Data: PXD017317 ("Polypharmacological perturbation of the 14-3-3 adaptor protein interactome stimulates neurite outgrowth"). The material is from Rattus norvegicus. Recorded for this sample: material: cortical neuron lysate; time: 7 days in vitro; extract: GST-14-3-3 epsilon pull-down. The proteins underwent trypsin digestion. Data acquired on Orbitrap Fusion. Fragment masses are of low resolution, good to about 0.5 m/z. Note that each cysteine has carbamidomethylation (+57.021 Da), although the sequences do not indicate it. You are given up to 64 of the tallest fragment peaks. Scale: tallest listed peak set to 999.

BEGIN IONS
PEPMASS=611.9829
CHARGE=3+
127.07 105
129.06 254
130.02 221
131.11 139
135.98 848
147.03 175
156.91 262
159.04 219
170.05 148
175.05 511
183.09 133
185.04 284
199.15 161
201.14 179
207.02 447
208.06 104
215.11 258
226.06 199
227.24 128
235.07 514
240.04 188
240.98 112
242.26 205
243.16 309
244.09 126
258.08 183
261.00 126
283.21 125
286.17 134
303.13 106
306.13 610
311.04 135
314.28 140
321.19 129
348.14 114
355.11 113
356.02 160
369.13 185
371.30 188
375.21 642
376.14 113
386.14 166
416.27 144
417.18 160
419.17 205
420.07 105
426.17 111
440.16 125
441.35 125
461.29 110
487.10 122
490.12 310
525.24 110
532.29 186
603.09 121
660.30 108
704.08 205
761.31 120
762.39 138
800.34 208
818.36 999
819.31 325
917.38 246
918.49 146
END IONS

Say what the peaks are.
175.05 [y1 +R] | 375.21 [y3 +AE] | 490.12 [y4 +D] | 761.31 [y7 +GTL] | 818.36 [y8 +G] | 235.07 [b2 +AY] | 306.13 [b3 +A] | 419.17 [b4 +L] | 532.29 [b5 +L] | 660.30 [b6 +Q] | 207.02 [a2] | 800.34 [y15^2 or y8-18] | 917.38 [y9 or b8] | 135.98 [Y immonium] | 376.14 [y3 M+1] | 819.31 [y8 M+1]

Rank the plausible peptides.
AYALLQEQVGGTLDAER (confidence 99%)

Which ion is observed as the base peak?
The ion at m/z 818.36 is y8, corresponding to the last 8 residues (GGTLDAER), charge 1+.

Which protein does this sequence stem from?
Janus kinase and microtubule-interacting protein 1 (Jakmip1, Q3SWS9), residues 501 to 517; the same sequence is also encoded elsewhere (other genes: 1).

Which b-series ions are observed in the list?
b2, b3, b4, b5 and b6.